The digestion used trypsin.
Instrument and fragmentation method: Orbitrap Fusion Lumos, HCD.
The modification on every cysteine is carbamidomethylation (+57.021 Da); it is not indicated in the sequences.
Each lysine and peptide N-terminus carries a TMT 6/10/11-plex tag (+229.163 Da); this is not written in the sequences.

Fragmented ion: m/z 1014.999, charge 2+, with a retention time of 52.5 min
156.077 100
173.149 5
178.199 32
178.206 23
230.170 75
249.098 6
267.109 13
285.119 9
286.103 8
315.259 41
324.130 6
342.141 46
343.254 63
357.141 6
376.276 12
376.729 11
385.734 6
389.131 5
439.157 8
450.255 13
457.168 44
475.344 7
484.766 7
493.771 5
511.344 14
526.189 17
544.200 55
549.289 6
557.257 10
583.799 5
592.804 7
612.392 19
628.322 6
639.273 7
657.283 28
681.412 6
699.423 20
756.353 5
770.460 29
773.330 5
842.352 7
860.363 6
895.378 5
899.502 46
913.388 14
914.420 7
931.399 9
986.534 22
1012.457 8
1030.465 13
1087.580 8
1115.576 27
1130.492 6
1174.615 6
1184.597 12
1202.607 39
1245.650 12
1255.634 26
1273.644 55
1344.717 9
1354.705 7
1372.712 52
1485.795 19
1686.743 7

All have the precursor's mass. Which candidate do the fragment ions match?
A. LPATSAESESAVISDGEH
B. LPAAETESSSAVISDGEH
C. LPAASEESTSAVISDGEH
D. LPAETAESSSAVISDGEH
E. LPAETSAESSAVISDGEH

A

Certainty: 0.99
What each peak is:
156.077,y1
285.119,y2
342.141,y3
457.168,y4
544.200,y5
657.283,y6
756.353,y7
914.420,y9
1130.492,y11
1686.743,y17
343.254,b1
511.344,b3
612.392,b4
699.423,b5
770.460,b6
899.502,b7
986.534,b8
1115.576,b9
1202.607,b10
1273.644,b11
1372.712,b12
1485.795,b13
267.109,y2-H2O
324.130,y3-H2O
439.157,y4-H2O
526.189,y5-H2O
639.273,y6-H2O
681.412,b5-H2O
1184.597,b10-H2O
1255.634,b11-H2O
1354.705,b12-H2O
315.259,a1
1087.580,a9
1174.615,a10
1245.650,a11
1344.717,a12
389.131,int(SDGE)
557.257,int(PATSAE)
230.170,whole tag